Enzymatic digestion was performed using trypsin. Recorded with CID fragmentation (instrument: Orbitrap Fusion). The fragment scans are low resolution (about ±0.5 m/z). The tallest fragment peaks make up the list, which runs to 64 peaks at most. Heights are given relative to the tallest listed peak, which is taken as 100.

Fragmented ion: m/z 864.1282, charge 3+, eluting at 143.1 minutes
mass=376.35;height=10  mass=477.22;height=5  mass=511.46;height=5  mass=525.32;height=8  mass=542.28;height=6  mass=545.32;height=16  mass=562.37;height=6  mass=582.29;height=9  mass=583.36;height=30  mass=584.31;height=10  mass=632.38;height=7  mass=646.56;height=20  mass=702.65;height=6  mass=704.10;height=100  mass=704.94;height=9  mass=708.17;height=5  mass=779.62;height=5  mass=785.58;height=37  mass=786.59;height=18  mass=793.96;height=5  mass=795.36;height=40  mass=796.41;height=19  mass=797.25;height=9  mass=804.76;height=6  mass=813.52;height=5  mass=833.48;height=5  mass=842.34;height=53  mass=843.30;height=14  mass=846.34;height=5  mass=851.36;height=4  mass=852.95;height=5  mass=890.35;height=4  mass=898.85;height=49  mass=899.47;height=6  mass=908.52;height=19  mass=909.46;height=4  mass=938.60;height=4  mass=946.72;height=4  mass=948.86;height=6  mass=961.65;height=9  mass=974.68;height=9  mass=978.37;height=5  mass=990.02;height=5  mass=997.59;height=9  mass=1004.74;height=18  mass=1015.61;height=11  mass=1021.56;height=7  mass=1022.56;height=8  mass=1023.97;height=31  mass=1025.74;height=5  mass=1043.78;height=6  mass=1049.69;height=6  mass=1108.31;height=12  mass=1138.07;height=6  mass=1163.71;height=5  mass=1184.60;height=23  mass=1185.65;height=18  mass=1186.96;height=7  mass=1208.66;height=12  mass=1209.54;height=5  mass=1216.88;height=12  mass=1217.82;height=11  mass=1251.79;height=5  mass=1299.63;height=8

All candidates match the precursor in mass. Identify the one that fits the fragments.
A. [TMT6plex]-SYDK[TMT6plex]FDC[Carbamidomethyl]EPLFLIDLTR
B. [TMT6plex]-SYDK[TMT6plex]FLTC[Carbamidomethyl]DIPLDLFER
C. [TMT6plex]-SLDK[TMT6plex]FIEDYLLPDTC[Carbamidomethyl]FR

Answer: C

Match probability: 99%
Matched peaks:
| m/z | ion |
|---|---|
| 583.36 | y4 |
| 795.36 | y6 |
| 908.52 | y7 |
| 1021.56 | y8 |
| 511.46 | y8++ |
| 1184.60 | y9 |
| 1299.63 | y10 |
| 1023.97 | y14++ |
| 545.32 | b3 |
| 1049.69 | b5 |
| 525.32 | b5++ |
| 646.56 | b7++ |
| 704.10 | b8++ |
| 785.58 | b9++ |
| 842.34 | b10++ |
| 898.85 | b11++ |
| 1004.74 | b13++ |
| 1208.66 | b16++ |
| 584.31 | y4 13C |
| 796.41 | y6 13C |
| 909.46 | y7 13C |
| 1185.65 | y9 13C |